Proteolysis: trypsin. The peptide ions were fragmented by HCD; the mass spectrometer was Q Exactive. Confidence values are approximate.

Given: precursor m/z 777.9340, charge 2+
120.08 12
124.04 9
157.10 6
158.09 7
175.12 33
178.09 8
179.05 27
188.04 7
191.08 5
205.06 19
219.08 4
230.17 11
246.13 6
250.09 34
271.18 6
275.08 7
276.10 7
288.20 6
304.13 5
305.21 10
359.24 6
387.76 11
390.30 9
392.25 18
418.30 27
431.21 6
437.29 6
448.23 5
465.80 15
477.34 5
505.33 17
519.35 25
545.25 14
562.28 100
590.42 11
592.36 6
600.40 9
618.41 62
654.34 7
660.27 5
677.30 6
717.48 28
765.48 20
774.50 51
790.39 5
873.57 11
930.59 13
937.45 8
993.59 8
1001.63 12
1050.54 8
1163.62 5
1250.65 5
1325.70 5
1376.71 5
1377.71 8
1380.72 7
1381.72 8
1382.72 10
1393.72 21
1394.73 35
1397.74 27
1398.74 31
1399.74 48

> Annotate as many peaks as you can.
175.12 y1 +R | 288.20 y2 +L | 448.23 y3 +C(cam) | 562.28 y4 +N | 677.30 y5 +D | 790.39 y6 +L | 937.45 y7 +F | 1050.54 y8 +L | 1163.62 y9 +L | 392.25 b1 +(tmtpro)-S | 505.33 b2 +L | 618.41 b3 +L | 765.48 b4 +F | 993.59 b6 +LD | 158.09 y1-NH3 | 271.18 y2-NH3 | 431.21 y3-NH3 | 545.25 y4-NH3 | 660.27 y5-NH3 | 600.40 b3-H2O | 1250.65 b8-NH3 | 477.34 a2 | 590.42 a3 | 120.08 F immonium | 305.21 whole tag

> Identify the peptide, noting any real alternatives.
(tmtpro)-SLLFLDNC(cam)LR, very strong, 99%

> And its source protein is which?
Queuine tRNA-ribosyltransferase accessory subunit 2 (QTRT2, Q9H974), residues 167 to 176.

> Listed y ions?
y1, y2, y3, y4, y5, y6, y7, y8 and y9.

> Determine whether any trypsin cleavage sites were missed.
Count: 0.